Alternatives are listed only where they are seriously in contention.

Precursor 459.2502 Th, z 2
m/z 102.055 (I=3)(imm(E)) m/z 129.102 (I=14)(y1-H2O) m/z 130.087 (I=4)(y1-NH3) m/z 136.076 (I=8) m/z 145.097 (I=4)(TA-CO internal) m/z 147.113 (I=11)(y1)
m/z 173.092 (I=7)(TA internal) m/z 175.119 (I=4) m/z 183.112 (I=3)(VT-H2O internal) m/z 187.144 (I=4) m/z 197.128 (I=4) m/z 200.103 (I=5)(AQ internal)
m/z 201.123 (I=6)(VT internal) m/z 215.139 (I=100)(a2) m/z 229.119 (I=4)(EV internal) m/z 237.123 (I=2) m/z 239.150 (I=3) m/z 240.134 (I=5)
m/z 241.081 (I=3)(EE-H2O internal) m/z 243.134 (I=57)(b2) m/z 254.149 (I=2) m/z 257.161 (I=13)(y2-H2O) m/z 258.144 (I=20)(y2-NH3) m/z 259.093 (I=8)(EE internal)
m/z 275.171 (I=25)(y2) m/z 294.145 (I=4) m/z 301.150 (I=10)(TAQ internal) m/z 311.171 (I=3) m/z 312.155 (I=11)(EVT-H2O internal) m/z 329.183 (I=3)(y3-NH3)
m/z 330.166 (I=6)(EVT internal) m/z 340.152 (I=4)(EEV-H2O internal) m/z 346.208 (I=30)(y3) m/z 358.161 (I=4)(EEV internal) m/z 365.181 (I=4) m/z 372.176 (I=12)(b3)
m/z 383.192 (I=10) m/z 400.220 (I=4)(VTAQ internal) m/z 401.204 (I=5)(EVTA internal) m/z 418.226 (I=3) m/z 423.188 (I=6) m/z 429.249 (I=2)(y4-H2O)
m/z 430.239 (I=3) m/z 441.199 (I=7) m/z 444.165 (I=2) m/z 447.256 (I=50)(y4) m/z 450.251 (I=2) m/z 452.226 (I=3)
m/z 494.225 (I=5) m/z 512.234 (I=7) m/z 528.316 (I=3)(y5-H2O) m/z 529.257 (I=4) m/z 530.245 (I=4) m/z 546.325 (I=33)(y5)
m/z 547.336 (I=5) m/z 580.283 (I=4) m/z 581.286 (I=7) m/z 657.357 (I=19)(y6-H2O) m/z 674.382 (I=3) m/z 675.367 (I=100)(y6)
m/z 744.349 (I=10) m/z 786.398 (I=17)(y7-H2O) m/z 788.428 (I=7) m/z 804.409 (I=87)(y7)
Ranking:
- IEEVTAQK: very high
Elemental formula: C39H68N10O15
Monoisotopic mass: 916.4866 Da
Error: -0.8 ppm
Explained intensity: 83%
Bonds covered: 7 of 7

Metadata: Frag. method: HCD. Source: synthetic peptides.